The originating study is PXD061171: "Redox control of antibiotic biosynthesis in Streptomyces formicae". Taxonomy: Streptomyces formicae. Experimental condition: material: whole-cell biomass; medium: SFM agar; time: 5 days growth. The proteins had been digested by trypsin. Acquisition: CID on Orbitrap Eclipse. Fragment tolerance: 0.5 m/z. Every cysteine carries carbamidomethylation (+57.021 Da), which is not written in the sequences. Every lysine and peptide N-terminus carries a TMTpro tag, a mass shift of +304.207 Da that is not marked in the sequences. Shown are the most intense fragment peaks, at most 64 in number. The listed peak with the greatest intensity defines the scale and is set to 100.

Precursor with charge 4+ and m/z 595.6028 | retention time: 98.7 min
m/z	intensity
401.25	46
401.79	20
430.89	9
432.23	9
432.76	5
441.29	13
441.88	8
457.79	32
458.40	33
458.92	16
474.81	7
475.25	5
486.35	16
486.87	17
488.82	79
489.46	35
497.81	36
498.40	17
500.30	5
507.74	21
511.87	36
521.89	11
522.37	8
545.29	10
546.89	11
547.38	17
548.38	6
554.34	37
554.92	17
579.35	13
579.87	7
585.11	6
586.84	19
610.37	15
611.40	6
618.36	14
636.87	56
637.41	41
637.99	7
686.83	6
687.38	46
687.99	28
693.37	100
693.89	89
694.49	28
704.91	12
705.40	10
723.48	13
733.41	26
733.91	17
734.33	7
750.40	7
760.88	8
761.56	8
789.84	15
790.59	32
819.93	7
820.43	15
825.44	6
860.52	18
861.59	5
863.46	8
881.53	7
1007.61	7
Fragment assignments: y4^2+ (401.25), y5^2+ +L (457.79), y6^2+ +G (486.35), y7^2+ +A (521.89), y8^2+ +D (579.35), y9^2+ +D (636.87), y10^2+ +L (693.37), b3 +ASF (610.37), b4 +I (723.48), b6 +GT (881.53), b8^2+ +IL (554.34), b11^2+ +DDA (704.91), b12^2+ +G (733.41), b13^2+ +L (789.84), b6-H2O (863.46), b3 isotope (611.40)
Leading candidate: ASFIGTILDDAGLPRPK, probability 0.99
Modifications: only the fixed ones; Chemical formula: C96[13C]14H181N23[15N]4O30; Calculated mass: 2378.3819 Da; Error: +0.1 ppm; Bond coverage: 10 of 16; Protein's organism: Streptomyces formicae; Precursor neutral mass: 2378.382 Da; Residues whose order the peaks leave open: A1-F3, G5-T6, P14-K17